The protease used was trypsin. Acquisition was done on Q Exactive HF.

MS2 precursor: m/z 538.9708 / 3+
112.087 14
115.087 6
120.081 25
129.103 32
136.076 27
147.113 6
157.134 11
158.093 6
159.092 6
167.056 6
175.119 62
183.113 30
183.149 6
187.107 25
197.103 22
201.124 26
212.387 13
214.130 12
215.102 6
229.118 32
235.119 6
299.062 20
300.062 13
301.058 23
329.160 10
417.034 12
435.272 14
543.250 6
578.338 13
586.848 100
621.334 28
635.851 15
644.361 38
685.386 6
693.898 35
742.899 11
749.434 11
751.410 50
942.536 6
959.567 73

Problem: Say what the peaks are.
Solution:
y1 +R 175.119
y3 +FL 435.272
y5 +GE 621.334
y6 +K 749.434
y8 +PL 959.567
y10++ +GR 586.848
y11++ +D 644.361
y12++ +V 693.898
y13++ +D 751.410
b2 +LD 229.118
y1-NH3 158.093
y8-NH3 942.536
y10-NH3++ 578.338
y11-NH3++ 635.851
y12-NH3++ 685.386
y13-NH3++ 742.899
a2 201.124
internal-DV-CO 187.107
internal-GR 214.130
internal-DV 215.102
imm. R-NH3 112.087
imm. F 120.081

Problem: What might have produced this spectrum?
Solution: LDVDGRPLKGEFLR
Certainty: 0.99